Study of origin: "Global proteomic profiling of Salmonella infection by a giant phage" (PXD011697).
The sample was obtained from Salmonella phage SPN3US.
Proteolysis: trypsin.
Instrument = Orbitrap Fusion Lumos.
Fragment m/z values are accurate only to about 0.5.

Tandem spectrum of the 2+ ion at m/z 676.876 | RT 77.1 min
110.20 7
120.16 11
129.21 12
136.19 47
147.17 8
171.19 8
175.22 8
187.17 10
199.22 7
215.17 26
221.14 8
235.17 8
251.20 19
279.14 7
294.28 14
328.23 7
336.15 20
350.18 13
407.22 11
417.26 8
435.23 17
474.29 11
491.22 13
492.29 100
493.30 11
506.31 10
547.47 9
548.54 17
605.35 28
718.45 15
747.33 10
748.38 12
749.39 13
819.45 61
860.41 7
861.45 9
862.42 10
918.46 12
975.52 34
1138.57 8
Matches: {"VN(deam)YGVTLLPTFK": "98%"}
Calculated mass: 1351.7388 Da
Intensity explained: 71%
Bond coverage: 9 of 11
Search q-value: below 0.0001
Observed mass: 1351.737 Da
Interpreted peaks: 147.17 (y1); 294.28 (y2); 492.29 (y4); 605.35 (y5); 718.45 (y6); 819.45 (y7); 918.46 (y8); 975.52 (y9); 1138.57 (y10); 215.17 (b2); 435.23 (b4); 748.38 (b7); 861.45 (b8); 474.29 (y4-18); 417.26 (b4-18); 187.17 (a2); 350.18 (a3); 407.22 (a4); 506.31 (a5); 120.16 (imm(F)); 136.19 (imm(Y)); 493.30 (y4+i)